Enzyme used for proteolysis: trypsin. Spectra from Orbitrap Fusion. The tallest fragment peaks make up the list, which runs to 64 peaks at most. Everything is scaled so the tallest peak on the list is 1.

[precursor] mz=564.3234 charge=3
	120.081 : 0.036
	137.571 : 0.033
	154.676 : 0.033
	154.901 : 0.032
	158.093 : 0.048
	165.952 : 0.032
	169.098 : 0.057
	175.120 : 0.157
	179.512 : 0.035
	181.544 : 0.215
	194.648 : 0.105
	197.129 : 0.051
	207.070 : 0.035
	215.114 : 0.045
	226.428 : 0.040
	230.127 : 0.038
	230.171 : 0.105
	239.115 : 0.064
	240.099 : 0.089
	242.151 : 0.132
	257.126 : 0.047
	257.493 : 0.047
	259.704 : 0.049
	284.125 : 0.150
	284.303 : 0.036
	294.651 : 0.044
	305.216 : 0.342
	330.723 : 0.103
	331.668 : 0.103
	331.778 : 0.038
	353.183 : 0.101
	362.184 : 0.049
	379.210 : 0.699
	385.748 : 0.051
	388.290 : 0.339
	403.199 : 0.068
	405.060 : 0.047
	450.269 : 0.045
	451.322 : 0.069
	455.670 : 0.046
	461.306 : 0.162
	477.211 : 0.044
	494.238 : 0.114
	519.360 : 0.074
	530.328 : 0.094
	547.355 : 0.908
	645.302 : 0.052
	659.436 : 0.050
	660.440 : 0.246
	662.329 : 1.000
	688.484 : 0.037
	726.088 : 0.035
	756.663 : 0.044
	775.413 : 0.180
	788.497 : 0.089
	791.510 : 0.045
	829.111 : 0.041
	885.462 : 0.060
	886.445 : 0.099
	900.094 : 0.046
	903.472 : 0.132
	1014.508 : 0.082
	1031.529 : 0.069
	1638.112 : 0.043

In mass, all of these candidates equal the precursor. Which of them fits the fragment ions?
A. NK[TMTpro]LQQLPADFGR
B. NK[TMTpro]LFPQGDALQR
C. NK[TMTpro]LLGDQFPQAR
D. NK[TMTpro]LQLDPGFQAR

Select A (NK[TMTpro]LQQLPADFGR). The number of matched b and y ions is 12 for A, 5 for B, 5 for C and 7 for D.

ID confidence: high
Marked peaks: 175.120 is y1 | 379.210 is y3 | 494.238 is y4 | 662.329 is y6 | 331.668 is y6(2+) | 775.413 is y7 | 903.472 is y8 | 1031.529 is y9 | 547.355 is b2 | 660.440 is b3 | 330.723 is b3(2+) | 788.497 is b4 | 158.093 is y1-NH3 | 215.114 is y2-NH3 | 362.184 is y3-NH3 | 477.211 is y4-NH3 | 645.302 is y6-NH3 | 885.462 is y8-H2O | 886.445 is y8-NH3 | 1014.508 is y9-NH3 | 530.328 is b2-NH3 | 385.748 is b4-H2O(2+) | 450.269 is b5-NH3(2+) | 519.360 is a2 | 169.098 is internal-PA | 242.151 is internal-LQ | 257.126 is internal-QQ | 284.125 is internal-PAD | 120.081 is imm. F | 305.216 is tag ion